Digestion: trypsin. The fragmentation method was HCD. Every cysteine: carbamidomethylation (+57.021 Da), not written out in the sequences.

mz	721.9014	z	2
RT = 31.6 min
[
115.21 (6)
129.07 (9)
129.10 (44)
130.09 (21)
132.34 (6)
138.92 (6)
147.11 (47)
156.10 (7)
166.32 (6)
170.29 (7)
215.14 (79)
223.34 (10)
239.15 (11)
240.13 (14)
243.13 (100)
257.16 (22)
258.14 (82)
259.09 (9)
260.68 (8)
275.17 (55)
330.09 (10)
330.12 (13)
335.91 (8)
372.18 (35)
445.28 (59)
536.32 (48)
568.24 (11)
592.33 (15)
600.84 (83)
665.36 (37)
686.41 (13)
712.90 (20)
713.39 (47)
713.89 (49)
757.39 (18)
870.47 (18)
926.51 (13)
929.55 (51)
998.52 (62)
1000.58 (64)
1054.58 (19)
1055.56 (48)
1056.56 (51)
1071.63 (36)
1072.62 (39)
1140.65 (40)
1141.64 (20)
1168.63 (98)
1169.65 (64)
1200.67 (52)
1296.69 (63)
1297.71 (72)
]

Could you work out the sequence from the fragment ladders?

For the precursor at m/z 721.9014 in charge state 2+, the neutral mass is 1441.788 Da.

The y-ion series, read from the C-terminus, with a start of 19.018 (water plus a proton):
y1 147.11: +128.09 = K
y2 275.17: +128.06 = Q
y4 445.28: +170.11 = a gap (could be A + V, or G + L/I, in either order)
y ion 929.55: +484.27 = a gap, not read here
y ion 1000.58: +71.03 = A
y ion 1071.63: +71.05 = A
y ion 1200.67: +129.04 = E
Step from the final y ion to the whole peptide (MH+): 242.13 = a gap (could be E + L/I, or K + N, in either order)

b ladder (N-terminus first), start = proton (1.007):
b2 243.13: +242.12 = a gap (could be E + L/I, or K + N, in either order)
b3 372.18: +129.05 = E
b ion 757.39: +385.21 = a gap, not read here
b ion 870.47: +113.08 = L/I
b ion 998.52: +128.05 = Q
b ion 1055.56: +57.04 = G
b ion 1168.63: +113.07 = L/I
b ion 1296.69: +128.06 = Q
Between the last b ion and the whole peptide (MH+ - H2O): 128.09 = K

The complement of y 929.55 lies 243.14 from b 757.39: a gap (could be D + K, or R + S, in either order)

From these steps alone: <gap 242.12>EAA<gap 243.14>LQGLQK. L stands for leucine or isoleucine, which have the same mass.

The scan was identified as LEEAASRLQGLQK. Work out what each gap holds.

Gap 242.12 -> LE (242.127)
Gap 243.14 -> SR (243.133)
Peptide mass: 1441.789 Da (calculated).

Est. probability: 99%
Matched peaks:
y1 +K 147.11
y2 +Q 275.17
y4 +GL 445.28
y8 929.55
y9 +A 1000.58
y10 +A 1071.63
y10^2 536.32
y11 +E 1200.67
y11^2 600.84
y12^2 +E 665.36
b2 +LE 243.13
b3 +E 372.18
b7 757.39
b8 +L 870.47
b9 +Q 998.52
b10 +G 1055.56
b11 +L 1168.63
b12 +Q 1296.69
y1-18 129.10
y1-17 130.09
y2-18 257.16
y2-17 258.14
y11-17^2 592.33
a2 215.14
precursor-18^2 712.90
precursor-17^2 713.39
int. EE 259.09
precursor-17^2 M+1 713.89
b10 M+1 1056.56